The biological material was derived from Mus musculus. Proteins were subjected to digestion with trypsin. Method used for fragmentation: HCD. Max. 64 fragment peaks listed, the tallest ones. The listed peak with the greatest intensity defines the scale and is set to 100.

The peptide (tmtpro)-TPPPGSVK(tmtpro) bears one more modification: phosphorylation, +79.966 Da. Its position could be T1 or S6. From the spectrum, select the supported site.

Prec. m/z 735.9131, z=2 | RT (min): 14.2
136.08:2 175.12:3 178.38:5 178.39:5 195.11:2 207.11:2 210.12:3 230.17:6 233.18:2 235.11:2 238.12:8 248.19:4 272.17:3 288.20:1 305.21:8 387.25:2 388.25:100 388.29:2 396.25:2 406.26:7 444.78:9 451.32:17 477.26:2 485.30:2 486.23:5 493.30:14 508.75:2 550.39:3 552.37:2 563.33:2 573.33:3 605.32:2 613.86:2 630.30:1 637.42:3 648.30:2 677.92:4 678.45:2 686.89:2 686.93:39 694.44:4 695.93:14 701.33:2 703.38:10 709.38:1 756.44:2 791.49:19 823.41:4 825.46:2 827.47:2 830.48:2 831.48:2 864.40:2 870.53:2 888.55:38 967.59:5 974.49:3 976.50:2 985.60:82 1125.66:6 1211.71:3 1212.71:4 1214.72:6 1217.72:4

T1 carries the modification: (tmtpro)-T(ph)PPPGSVK(tmtpro). The observation of y5 at 791.49, y6 at 888.55 and y7 at 985.60 is consistent with T1 and inconsistent with S6.

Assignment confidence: 0.99
Fragment matches: [(195.11, "int(PP)"), (305.21, "tag ion"), (387.25, "y5-H2O^2"), (396.25, "y5^2"), (444.78, "y6^2"), (451.32, "y1"), (485.30, "b2-H3PO4"), (486.23, "b1"), (493.30, "y7^2"), (550.39, "y2"), (637.42, "y3"), (686.93, "parent-H3PO4^2"), (694.44, "y4"), (791.49, "y5"), (870.53, "y6-H2O"), (888.55, "y6"), (967.59, "y7-H2O"), (985.60, "y7")]